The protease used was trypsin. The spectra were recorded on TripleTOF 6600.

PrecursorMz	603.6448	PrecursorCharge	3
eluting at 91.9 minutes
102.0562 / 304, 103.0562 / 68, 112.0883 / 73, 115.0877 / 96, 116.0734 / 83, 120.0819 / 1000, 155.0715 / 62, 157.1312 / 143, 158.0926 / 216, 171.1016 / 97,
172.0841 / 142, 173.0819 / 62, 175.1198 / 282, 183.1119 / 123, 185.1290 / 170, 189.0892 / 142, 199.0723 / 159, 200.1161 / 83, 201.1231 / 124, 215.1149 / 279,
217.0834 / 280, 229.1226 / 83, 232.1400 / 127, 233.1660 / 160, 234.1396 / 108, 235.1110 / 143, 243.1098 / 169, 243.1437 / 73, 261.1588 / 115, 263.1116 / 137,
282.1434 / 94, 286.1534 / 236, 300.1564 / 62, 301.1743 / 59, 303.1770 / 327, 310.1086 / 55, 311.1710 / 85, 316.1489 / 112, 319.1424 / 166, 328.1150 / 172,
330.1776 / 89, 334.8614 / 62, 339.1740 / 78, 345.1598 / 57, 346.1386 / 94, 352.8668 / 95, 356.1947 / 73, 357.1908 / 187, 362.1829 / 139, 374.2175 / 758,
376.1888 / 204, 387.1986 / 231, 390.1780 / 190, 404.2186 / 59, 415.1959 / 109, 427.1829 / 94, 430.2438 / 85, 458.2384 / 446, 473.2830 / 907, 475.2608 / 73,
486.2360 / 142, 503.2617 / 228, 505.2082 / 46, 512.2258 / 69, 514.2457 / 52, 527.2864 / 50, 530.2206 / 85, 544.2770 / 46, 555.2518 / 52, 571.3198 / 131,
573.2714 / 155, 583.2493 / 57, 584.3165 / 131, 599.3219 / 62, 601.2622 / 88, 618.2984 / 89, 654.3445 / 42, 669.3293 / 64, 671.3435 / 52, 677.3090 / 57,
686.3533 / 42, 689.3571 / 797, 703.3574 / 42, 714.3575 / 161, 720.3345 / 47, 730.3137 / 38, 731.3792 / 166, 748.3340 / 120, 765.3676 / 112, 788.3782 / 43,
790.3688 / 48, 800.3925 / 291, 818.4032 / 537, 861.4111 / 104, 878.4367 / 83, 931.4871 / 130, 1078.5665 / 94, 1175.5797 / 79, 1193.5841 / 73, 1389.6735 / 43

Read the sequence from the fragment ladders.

Precursor record: m/z 603.6448 | charge 3+ | neutral mass 1807.913 Da.

y series, read from the C-terminus, beginning at water plus a proton (19.018):
y1 175.1198: +156.1020 = R
y2 232.1400: +57.0202 = G
y3 303.1770: +71.0370 = A
y4 374.2175: +71.0405 = A
y5 473.2830: +99.0655 = V
y7 689.3571: +216.0741 = a gap, perhaps C + L/I, or D + T, or E + S
y8 818.4032: +129.0461 = E
y9 931.4871: +113.0839 = L/I
y10 1078.5665: +147.0794 = F
y11 1193.5841: +115.0176 = D
From the end of the y ladder to the whole peptide (MH+): 615.34 = unidentified residues

b series read N-terminus first; origin at a proton (1.007):
b2 185.1290: +184.1217 = a gap, perhaps A + L/I
b4 356.1947: +171.0657 = a gap, perhaps G + N
b5 503.2617: +147.0670 = F
b7 731.3792: +228.1175 = a gap, perhaps D + L/I, or E + V
b8 878.4367: +147.0575 = F

b 503.2617 plus y 1193.5841 differs from the neutral mass plus two protons by 113.08 = L/I

Result: [184.1217 Da][171.0657 Da]FLDFLE[216.0741 Da]VAAGR, incomplete where a mass is shown. L = Leu or Ile.

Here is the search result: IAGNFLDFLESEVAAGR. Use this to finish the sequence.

IA accounts for the 184.1217 gap (calc. 184.121).
GN accounts for the 171.0657 gap (calc. 171.064).
SE accounts for the 216.0741 gap (calc. 216.075).
The whole peptide comes to 1807.910 Da, against 1807.913 measured.

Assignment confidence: near certain, 99%
Interpreted peaks:
| m/z | ion |
|---|---|
| 102.0562 | Imm-E |
| 112.0883 | Imm-R-NH3 |
| 120.0819 | Imm-F |
| 157.1312 | a2 |
| 158.0926 | y1-NH3 |
| 175.1198 | y1 |
| 185.1290 | b2 |
| 189.0892 | int ES-CO |
| 199.0723 | int ES-H2O |
| 215.1149 | y2-NH3 |
| 217.0834 | int ES |
| 232.1400 | y2 |
| 233.1660 | int FL-CO |
| 243.1098 | int AGN |
| 261.1588 | int FL |
| 282.1434 | int EVA-H2O |
| 286.1534 | y3-NH3 |
| 300.1564 | int EVA |
| 303.1770 | y3 |
| 316.1489 | int SEV |
| 319.1424 | int GNF |
| 356.1947 | b4 |
| 357.1908 | y4-NH3 |
| 374.2175 | y4 |
| 376.1888 | int FLD |
| 390.1780 | int AGNF |
| 473.2830 | y5 |
| 486.2360 | b5-NH3 |
| 503.2617 | b5 |
| 584.3165 | y6-H2O |
| 599.3219 | b6-NH3 |
| 671.3435 | y7-H2O |
| 689.3571 | y7 |
| 714.3575 | b7-NH3 |
| 731.3792 | b7 |
| 800.3925 | y8-H2O |
| 818.4032 | y8 |
| 861.4111 | b8-NH3 |
| 878.4367 | b8 |
| 931.4871 | y9 |
| 1078.5665 | y10 |
| 1175.5797 | y11-H2O |
| 1193.5841 | y11 |